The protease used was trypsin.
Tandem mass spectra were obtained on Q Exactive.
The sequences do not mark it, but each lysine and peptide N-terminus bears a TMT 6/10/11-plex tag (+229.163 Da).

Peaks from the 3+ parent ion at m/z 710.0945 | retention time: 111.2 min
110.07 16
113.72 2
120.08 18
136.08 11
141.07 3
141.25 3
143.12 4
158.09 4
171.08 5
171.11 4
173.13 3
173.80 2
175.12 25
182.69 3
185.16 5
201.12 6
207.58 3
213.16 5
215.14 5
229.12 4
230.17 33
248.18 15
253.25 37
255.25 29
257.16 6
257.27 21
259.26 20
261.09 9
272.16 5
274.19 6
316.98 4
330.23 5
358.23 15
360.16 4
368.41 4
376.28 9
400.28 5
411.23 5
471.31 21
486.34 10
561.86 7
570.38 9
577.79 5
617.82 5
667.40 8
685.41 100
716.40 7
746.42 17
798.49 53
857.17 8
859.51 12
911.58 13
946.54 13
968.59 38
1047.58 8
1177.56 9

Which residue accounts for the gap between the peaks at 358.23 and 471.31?
Taking the difference yields 113.08, in agreement with leucine or isoleucine (L/I), residue mass 113.08.

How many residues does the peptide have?
17 amino acid residues.

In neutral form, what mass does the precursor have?
With 1.00728 as the proton mass, (m/z − 1.00728) × 3 = 2127.262 Da.

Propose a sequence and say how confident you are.
QLVDLIGITSIMEVLVR [99%]

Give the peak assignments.
y(1) at 175.12, y(2) at 274.19, y(4) at 486.34, y(6) at 746.42, y(7) at 859.51, y(8) at 946.54, y(9) at 1047.58, b(1) at 358.23, b(2) at 471.31, b(3) at 570.38, b(4) at 685.41, b(5) at 798.49, b(6) at 911.58, b(7) at 968.59, y(1)-NH3 at 158.09, y(2)-NH3 at 257.16, b(4)-H2O at 667.40, a(1) at 330.23, internal-IG-CO at 143.12, internal-IG at 171.11, internal-SI-CO at 173.13, internal-LV-CO at 185.16, internal-SI at 201.12, internal-LV at 213.16, internal-IT at 215.14, internal-DL at 229.12, internal-ME at 261.09, internal-GIT at 272.16, internal-MEV at 360.16, intact tag at 230.17